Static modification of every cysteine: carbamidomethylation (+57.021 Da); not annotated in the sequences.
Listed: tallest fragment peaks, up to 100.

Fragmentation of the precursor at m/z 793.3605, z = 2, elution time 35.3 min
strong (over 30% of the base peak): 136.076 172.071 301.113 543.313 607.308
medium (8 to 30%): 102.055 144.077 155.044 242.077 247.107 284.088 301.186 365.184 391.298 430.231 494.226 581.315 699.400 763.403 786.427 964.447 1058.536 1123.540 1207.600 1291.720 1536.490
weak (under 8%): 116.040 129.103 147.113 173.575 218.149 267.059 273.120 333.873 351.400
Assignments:
m/z 147.11: y(1)
m/z 218.15: y(2)
m/z 365.18: y(3)
m/z 494.23: y(4)
m/z 607.31: y(5)
m/z 763.40: y(7)
m/z 172.07: b(2)
m/z 301.11: b(3)
m/z 129.10: y(1)-H2O
m/z 301.19: y(3)-CH4SO
m/z 430.23: y(4)-CH4SO
m/z 543.31: y(5)-CH4SO
m/z 699.40: y(7)-CH4SO
m/z 155.04: b(2)-NH3
m/z 284.09: b(3)-NH3
m/z 144.08: a(2)
m/z 273.12: a(3)
m/z 102.06: E immonium
m/z 136.08: Y immonium
Assignment: NGEYGTNSGVIEM[Oxidation]AK
Probability: 0.99
Modifications: oxidation on M13; Formula: C65H104N18O26S; Bond coverage: 8 of 14; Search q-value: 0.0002; Protein match: 2',3'-cyclic-nucleotide 2'-phosphodiesterase/3'-nucleotidase (HMPREF9195_00555, A0AA87TFS9); Position in protein: 260-274

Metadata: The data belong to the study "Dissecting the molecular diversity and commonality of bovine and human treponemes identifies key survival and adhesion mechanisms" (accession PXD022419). Experimental condition: material: cell pellet. Enzyme: trypsin. Acquired on Q Exactive.